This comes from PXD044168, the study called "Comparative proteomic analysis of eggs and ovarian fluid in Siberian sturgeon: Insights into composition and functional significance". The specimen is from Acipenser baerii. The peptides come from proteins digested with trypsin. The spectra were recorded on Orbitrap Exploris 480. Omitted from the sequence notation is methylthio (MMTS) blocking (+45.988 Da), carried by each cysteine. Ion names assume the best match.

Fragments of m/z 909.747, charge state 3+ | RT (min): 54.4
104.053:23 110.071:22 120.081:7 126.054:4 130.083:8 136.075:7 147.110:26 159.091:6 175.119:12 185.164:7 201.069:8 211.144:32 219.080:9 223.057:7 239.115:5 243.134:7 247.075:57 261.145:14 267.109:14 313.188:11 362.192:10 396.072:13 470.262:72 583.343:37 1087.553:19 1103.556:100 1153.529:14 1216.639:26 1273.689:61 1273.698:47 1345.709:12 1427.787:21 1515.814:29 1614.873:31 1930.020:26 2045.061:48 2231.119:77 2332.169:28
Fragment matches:
- 147.110: y1
- 470.262: y4
- 583.343: y5
- 1273.689: y12
- 1515.814: y14
- 1614.873: y15
- 1930.020: y18
- 2045.061: y19
- 1087.553: y20^2
- 2231.119: y21
- 2332.169: y22
- 247.075: b2
- 396.072: b3
- 219.080: a2
- 211.144: LP internal
- 243.134: LE internal
- 104.053: immonium M
Peptide matches: {"MDCTGEDDSLVLEPRPPAGDLPPEK": 0.99}
Mods: only the fixed ones; Theoretical neutral mass: 2726.2238 Da; Explained intensity: 62%; Bond coverage: 12 of 24; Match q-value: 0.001; Observed mass: 2726.219 Da